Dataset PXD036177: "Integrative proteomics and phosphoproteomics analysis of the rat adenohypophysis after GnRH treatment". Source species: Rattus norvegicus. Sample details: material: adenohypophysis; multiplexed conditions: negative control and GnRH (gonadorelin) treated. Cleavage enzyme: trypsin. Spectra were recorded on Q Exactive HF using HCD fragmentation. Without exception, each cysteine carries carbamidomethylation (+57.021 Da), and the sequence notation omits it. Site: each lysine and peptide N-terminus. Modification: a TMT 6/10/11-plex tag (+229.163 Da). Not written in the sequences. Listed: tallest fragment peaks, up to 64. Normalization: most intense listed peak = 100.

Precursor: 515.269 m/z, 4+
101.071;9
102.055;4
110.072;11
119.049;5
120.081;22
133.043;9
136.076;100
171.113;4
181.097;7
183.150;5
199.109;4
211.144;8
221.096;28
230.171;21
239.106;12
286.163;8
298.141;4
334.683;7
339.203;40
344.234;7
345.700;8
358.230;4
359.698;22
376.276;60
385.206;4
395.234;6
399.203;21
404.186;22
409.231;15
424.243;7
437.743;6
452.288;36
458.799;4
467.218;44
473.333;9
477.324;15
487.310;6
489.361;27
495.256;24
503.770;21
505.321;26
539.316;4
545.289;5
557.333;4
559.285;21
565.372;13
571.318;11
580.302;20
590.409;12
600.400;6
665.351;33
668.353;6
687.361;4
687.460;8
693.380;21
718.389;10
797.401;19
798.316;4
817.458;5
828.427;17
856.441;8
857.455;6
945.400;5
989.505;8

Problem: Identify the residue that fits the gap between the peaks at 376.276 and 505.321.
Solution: Observed 129.045, residue mass 129.043, matched to glutamate (E).

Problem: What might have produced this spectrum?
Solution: {"GHFFVGDQIYCEK": "near certain, 99%"}

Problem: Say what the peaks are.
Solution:
- 136.076: immonium Y
- 376.276: y1
- 665.351: y3
- 505.321: y2
- 495.256: b7^2+
- 120.081: immonium F
- 359.698: b4^2+
- 559.285: b8^2+
- 230.171: whole tag
- 409.231: b5^2+
- 110.072: immonium H
- 571.318: b3
- 718.389: b4
- 101.071: immonium Q
- 133.043: immonium C(cam)
- 286.163: b3^2+
- 989.505: b7
- 437.743: b6^2+
- 487.310: y2-H2O
- 817.458: b5
- 102.055: immonium E
Likely also present: YGVSGYPTLK, 3+, precursor 514.97. Ions: y2 489.361, y3 590.409, y4 687.460, b5 693.380, b6 856.441